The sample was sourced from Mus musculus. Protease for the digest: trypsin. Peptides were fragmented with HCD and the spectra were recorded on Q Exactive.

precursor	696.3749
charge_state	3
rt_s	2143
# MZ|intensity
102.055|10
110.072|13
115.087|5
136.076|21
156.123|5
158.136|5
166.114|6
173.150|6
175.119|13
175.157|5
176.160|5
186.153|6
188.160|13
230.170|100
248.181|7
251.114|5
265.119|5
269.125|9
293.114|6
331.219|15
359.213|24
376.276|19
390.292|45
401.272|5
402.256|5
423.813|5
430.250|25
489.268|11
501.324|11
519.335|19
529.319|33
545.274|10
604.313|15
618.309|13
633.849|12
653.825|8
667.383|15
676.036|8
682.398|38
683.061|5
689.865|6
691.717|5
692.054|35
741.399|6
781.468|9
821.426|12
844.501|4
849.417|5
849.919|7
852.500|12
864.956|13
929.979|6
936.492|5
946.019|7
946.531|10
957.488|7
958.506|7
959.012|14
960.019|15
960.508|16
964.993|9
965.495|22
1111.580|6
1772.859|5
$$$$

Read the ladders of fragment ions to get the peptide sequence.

The precursor sits at m/z 696.3749 with charge 3+, so the neutral mass is 2086.103 Da.

y series, read from the C-terminus, beginning at water plus a proton (19.018):
y1 376.276: +357.258 = K(+229.16)
y2 519.335: +143.059 = E(+14.02)
y3 682.398: +163.063 = Y
y4 781.468: +99.070 = V
y5 852.500: +71.032 = A
From the end of the y ladder to the whole peptide (MH+): 1234.61 = residues not identified by this step

Start at 1.007 (a proton) and follow the b series from the N-terminus:
b1 359.213: +358.206 = E with the terminal +229.16
b2 430.250: +71.037 = A
b3 529.319: +99.069 = V
b5 821.426: +292.107 = a gap that may be E + Y (this step gives no order)

From b 821.426, y 852.500 and the neutral mass: 414.19 = residues not identified by this step

What the steps support is (+229.16)-EAV[292.107][414.19]AVYE(+14.02)K(+229.16); they leave the rest open.

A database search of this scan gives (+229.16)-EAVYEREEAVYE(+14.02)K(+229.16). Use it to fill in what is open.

YE weighs 292.106, for the gap of 292.107.
REE weighs 414.186, for the gap of 414.19.
Its calculated mass is 2086.099 Da, and the precursor gives 2086.103.

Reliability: 0.90
Fragment assignments:
102.055: E immonium
136.076: Y immonium
230.170: cleaved tag
265.119: int. YE-CO
293.114: int. YE
331.219: a1+
359.213: b1+
376.276: y1+
402.256: a2+
430.250: b2+
489.268: b6++
501.324: a3+
519.335: y2+
529.319: b3+
545.274: b7-NH3++
618.309: b8++
633.849: y8++
653.825: b9++
682.398: y3+
781.468: y4+
821.426: b5+
852.500: y5+
864.956: y12++
960.508: b6-NH3+